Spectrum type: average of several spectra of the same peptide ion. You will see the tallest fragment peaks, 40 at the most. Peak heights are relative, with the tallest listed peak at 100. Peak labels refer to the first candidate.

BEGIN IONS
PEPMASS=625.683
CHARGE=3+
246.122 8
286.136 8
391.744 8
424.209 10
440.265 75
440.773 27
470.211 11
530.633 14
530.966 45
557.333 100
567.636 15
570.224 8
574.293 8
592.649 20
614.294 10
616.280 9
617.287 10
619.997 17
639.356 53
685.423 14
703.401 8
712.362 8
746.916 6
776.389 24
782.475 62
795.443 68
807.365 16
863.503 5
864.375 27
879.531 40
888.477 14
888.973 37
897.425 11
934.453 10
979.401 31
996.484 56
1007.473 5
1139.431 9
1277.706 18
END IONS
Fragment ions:
  557.333 y5
  685.423 y6
  782.475 y7
  391.744 y7 2+
  879.531 y8
  440.265 y8 2+
  1277.706 y12
  639.356 y12 2+
  703.401 y13 2+
  746.916 y14 2+
  795.443 y15 2+
  530.633 y15 3+
  888.477 y17 2+
  592.649 y17 3+
  286.136 b3
  470.211 b5
  996.484 b10
  619.997 parent-NH3 3+
  440.773 y8 2+ 13C
Interpretation: VGEPSKPATEPPKPSVVR
Match confidence: 99%
Competing matches: -
Chemical formula: C83H139N23O26
Calculated monoisotopic mass: 1874.0262 Da

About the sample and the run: The sample derives from Zea mays. Fragmentation used: CID.